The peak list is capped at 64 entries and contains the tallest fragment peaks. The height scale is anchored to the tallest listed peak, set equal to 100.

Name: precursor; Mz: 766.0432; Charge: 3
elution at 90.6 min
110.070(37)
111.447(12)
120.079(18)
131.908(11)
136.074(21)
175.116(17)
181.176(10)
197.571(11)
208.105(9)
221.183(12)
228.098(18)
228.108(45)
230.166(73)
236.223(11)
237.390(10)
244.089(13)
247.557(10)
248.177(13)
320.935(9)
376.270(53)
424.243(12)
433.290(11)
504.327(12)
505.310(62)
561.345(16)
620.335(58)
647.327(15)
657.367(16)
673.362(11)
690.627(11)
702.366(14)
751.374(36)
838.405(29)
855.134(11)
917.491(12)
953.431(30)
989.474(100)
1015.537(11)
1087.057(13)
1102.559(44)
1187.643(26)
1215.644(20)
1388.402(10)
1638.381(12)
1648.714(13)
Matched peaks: y1 = 376.270; y2 = 505.310; y3 = 620.335; y4 = 751.374; y5 = 838.405; y6 = 953.431; b9 = 989.474; b10 = 1102.559; b11 = 1215.644; a11 = 1187.643; internal QD = 244.089; intact tag = 230.166
Candidate sequences:
1. STSLSRLEDLLQDSMDEK[+229.1629] [0.99]
Modifications: a TMT 6/10/11-plex tag on K18
Calculated mass: 2295.1467 Da
Protein match: Microtubule-actin cross-linking factor 1, isoforms 1/2/3/4 (Macf1, Q9QXZ0)
Observed mass: 2295.108 Da

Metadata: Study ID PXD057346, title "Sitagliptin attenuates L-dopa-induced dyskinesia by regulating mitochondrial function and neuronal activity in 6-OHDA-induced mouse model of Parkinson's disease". The sample material stems from Mus musculus. Sample conditions: run type: fraction series; material: striatum; mixed conditions: vehicle + L-dopa and sitagliptin + L-dopa; fraction: fraction 07. Digestion was done with trypsin. MS instrument: Orbitrap Exploris 240 | fragmentation: HCD.